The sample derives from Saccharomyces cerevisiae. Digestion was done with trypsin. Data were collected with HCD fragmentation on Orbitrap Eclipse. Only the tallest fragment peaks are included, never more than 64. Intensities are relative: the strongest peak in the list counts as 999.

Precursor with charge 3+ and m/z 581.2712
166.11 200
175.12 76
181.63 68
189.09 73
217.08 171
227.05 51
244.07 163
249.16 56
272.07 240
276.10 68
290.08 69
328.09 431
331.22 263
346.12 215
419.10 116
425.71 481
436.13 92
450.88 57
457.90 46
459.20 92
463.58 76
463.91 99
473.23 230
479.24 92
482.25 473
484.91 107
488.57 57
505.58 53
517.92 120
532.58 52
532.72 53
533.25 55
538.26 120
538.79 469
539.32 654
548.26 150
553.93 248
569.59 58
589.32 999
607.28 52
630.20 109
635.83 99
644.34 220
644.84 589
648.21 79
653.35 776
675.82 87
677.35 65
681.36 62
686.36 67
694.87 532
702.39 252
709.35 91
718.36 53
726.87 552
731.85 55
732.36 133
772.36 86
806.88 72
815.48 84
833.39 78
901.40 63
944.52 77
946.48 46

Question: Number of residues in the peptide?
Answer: 14 residues.

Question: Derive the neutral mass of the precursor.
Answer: 1740.792 Da [(m/z − 1.00728) × 3].

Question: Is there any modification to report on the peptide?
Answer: Yes, list carbamidomethylation on C2 and oxidation on M3.

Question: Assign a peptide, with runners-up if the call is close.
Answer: EC[Carbamidomethyl]M[Oxidation]QTLLGFEADRR 99%

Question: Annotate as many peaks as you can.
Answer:
y10++	589.32
y11++	653.35
y11-NH3++	644.84
y12++	726.87
y12-CH4SO++	694.87
y7++	425.71
y8++	482.25
y9++	538.79
y2	331.22
b2-H2O	272.07
y11-H2O++	644.34
y2++	166.11
y13+++	538.26
b3-H2O	419.10
y12+++	484.91
internal-C[Carbamidomethyl]M[Oxidation]Q	436.13
b5-H2O	648.21
y7-NH3	833.39
y1	175.12
y13++	806.88
b2	290.08
internal-M[Oxidation]Q	276.10
y12-NH3++	718.36
y8-NH3	946.48